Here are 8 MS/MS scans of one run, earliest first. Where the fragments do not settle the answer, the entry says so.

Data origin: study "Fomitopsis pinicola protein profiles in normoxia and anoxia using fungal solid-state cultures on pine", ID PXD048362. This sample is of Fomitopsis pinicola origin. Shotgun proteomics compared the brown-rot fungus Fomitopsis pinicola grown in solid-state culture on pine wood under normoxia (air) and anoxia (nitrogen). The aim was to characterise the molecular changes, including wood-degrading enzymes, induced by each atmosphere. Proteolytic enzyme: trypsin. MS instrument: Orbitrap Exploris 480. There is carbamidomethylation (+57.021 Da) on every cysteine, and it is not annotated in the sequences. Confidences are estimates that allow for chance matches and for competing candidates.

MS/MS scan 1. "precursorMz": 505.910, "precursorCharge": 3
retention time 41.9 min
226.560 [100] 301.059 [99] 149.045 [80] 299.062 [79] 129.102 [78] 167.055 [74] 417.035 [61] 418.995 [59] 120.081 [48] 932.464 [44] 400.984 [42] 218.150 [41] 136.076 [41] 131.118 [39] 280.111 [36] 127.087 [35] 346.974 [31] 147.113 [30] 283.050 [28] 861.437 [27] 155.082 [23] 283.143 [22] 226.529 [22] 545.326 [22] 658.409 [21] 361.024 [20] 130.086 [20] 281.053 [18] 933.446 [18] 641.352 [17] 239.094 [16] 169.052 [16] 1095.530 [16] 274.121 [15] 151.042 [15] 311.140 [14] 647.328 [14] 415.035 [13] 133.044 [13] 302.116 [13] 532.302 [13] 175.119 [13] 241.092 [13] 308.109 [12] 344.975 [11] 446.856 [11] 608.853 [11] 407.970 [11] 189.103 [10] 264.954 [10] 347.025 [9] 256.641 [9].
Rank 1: LCFYADVDKAGEK (99%)
Explained intensity: 22% | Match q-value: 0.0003
Explained peaks: imm F = 120.081, y1-H2O = 129.102, y1-NH3 = 130.086, imm Y = 136.076, y1 = 147.113, b2 = 274.121, y5 = 532.302, y6 = 647.328, y8 = 861.437, y9 = 932.464, y10 = 1095.530

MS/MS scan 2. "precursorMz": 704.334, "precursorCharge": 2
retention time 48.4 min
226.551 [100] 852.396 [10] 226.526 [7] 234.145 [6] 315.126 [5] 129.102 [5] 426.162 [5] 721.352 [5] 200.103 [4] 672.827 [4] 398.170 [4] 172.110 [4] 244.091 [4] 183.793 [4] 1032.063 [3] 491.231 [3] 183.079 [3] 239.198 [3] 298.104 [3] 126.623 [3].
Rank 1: QADQLMMENISK (90%)
Explained intensity: 27% | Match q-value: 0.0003
Explained peaks: y1-H2O = 129.102, a2 = 172.110, b2-NH3 = 183.079, b2 = 200.103, y2 = 234.145, b3-NH3 = 298.104, b3 = 315.126, b4-NH3 = 426.162, y6 = 721.352, y7 = 852.396

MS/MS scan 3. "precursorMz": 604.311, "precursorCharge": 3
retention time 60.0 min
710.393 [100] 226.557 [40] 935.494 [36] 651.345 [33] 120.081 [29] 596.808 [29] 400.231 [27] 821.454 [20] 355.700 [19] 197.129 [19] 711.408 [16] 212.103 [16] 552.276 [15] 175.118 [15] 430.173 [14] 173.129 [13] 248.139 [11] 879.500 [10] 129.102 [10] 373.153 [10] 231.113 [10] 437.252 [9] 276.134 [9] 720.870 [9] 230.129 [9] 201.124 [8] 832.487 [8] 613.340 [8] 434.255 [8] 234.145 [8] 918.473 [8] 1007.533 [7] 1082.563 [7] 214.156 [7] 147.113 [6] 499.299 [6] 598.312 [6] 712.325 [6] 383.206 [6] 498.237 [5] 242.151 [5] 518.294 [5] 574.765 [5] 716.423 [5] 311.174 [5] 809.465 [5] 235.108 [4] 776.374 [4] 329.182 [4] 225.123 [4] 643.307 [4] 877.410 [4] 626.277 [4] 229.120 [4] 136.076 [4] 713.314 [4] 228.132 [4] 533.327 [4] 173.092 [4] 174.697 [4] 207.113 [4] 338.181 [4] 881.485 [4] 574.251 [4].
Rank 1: QLEGGEDHLDAIVSLSK (90%)
Explained intensity: 11% | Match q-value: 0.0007
Explained peaks: y1-H2O = 129.102, y1 = 147.113, a2 = 214.156, b2-NH3 = 225.123, y2 = 234.145, b2 = 242.151, y4 = 434.255, y5 = 533.327, b11-H2O++ = 574.251, prec-H2O+++ = 598.312, y14++ = 720.870, y15-H2O++ = 776.374, y8 = 832.487

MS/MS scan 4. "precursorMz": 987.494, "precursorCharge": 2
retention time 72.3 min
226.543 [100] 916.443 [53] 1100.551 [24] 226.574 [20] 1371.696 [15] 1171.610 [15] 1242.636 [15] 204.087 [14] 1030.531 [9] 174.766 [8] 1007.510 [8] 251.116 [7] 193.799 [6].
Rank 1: ILDNFEAAALPTTSPEER (90%)
Explained intensity: 42% | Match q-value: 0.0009
Explained peaks: y8 = 916.443, y10 = 1100.551, y11 = 1171.610, y12 = 1242.636, y13 = 1371.696

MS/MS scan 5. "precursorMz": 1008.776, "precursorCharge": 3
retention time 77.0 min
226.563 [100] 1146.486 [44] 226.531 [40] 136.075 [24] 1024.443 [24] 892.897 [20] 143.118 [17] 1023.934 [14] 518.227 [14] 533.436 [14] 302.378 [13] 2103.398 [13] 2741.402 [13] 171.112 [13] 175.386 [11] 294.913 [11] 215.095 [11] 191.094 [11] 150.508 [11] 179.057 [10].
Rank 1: VAYDNGINMFDTAEVYADGNSEREMGR (60%)
Explained peaks: imm Y = 136.075, a2 = 143.118, b2 = 171.112, y9++ = 518.227, y16++ = 892.897, y18++ = 1023.934, y18++ iso1 = 1024.443, y20++ = 1146.486

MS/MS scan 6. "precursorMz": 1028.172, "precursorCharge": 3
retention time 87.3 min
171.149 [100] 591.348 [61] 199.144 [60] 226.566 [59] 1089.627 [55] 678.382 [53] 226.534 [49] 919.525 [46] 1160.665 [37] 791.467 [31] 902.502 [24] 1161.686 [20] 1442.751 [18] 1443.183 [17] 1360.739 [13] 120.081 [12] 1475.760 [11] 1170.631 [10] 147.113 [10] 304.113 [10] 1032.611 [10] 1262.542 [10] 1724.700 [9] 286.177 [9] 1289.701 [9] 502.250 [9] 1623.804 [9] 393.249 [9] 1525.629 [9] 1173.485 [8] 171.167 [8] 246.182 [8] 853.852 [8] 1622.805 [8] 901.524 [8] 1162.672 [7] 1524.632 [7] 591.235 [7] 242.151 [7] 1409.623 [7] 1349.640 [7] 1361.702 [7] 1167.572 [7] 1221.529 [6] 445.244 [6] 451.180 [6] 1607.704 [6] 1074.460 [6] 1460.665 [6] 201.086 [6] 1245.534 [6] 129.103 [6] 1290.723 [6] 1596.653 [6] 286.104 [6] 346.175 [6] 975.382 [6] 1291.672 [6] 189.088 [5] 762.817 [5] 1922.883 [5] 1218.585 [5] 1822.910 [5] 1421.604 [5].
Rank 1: VVSTDFTGNDHSSIFDAEAGIQLSPTFVK (99%)
Explained intensity: 64% | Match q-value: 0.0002
Explained peaks: imm F = 120.081, y1-H2O = 129.103, y1 = 147.113, a2 = 171.149, int ST = 189.088, b2 = 199.144, int AE = 201.086, int IQ = 242.151, y2 = 246.182, int STD-H2O = 286.104, b3 = 286.177, int STD = 304.113, int PTF = 346.175, y3 = 393.249, int PTFV = 445.244, int STDF = 451.180, b5 = 502.250, y5 = 591.348, y6 = 678.382, y7 = 791.467, y8-H2O = 901.524, y8-NH3 = 902.502, y8 = 919.525, y9 = 1032.611, y10 = 1089.627, y11 = 1160.665, y12 = 1289.701, y13 = 1360.739, b14 = 1460.665, y14 = 1475.760

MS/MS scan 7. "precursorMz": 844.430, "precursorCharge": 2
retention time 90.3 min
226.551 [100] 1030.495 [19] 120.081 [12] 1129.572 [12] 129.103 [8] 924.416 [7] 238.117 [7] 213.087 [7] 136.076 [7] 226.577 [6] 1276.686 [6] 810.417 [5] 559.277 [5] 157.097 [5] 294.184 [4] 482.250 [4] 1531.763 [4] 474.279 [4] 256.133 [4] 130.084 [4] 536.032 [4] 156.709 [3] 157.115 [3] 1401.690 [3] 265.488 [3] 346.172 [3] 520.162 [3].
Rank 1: GVGPTFVGYSLQGMFK (90%)
Explained intensity: 35% | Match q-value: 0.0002
Explained peaks: imm F = 120.081, a2 = 129.103, y1-NH3 = 130.084, imm Y = 136.076, b2 = 157.097, y2 = 294.184, y4 = 482.250, b6 = 559.277, y7 = 810.417, y9 = 1030.495, y10 = 1129.572, y14 = 1531.763

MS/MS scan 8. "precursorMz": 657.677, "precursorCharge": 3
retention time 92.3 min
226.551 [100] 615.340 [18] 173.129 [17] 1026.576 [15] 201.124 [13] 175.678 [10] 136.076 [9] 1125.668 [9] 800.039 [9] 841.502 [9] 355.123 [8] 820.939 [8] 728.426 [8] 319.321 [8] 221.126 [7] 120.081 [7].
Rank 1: LSMAEQDAVNALLHFGVR (90%)
Explained intensity: 37% | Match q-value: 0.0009
Explained peaks: imm F = 120.081, a2 = 173.129, b2 = 201.124, y5 = 615.340, y6 = 728.426, y7 = 841.502, y9 = 1026.576, y10 = 1125.668